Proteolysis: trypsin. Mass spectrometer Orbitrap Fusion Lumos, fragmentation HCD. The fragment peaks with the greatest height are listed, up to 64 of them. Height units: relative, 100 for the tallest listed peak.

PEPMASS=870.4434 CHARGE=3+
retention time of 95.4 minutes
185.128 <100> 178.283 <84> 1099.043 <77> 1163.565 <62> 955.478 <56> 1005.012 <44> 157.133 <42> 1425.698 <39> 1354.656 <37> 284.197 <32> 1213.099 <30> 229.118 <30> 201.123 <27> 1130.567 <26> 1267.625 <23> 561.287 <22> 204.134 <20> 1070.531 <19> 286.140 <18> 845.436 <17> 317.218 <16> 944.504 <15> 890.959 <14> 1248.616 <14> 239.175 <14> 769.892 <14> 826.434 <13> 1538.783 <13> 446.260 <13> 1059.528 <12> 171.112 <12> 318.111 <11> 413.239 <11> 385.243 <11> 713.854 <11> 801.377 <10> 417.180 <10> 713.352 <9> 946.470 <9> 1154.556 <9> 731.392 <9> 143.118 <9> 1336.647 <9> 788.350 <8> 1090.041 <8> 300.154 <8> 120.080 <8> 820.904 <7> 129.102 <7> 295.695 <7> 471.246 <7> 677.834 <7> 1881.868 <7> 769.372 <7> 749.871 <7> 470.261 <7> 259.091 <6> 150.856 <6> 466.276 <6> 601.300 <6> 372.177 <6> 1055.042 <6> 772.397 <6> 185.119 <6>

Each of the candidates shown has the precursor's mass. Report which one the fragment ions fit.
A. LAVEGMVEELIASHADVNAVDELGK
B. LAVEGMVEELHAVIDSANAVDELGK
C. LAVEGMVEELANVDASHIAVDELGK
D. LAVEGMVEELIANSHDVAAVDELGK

Option A.

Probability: 99%
Marked peaks: 129.102 is y1-H2O | 143.118 is int(AV-CO) | 157.133 is a2 | 171.112 is int(AV) | 185.128 is b2 | 201.123 is int(VE-CO) | 204.134 is y2 | 229.118 is int(VE) | 259.091 is int(EE) | 284.197 is b3 | 286.140 is int(VEG) | 300.154 is int(AVE) | 317.218 is y3 | 318.111 is int(EGM) | 372.177 is int(EEL) | 385.243 is a4 | 413.239 is b4 | 417.180 is int(VEGM) | 446.260 is y4 | 470.261 is b5 | 471.246 is int(VEEL) | 561.287 is y5 | 601.300 is b6 | 677.834 is y13 2+ | 713.352 is y14 2+ | 713.854 is y14 2+ 13C | 731.392 is y7 | 769.892 is y15 2+ | 826.434 is y16 2+ | 845.436 is y8 | 890.959 is y17 2+ | 944.504 is y9 | 946.470 is y18-H2O 2+ | 955.478 is y18 2+ | 1005.012 is y19 2+ | 1059.528 is y10 | 1070.531 is y20 2+ | 1090.041 is y21-H2O 2+ | 1099.043 is y21 2+ | 1130.567 is y11 | 1154.556 is y22-H2O 2+ | 1163.565 is y22 2+ | 1213.099 is y23 2+ | 1248.616 is y24 2+ | 1267.625 is y12 | 1336.647 is y13-H2O | 1354.656 is y13 | 1425.698 is y14 | 1538.783 is y15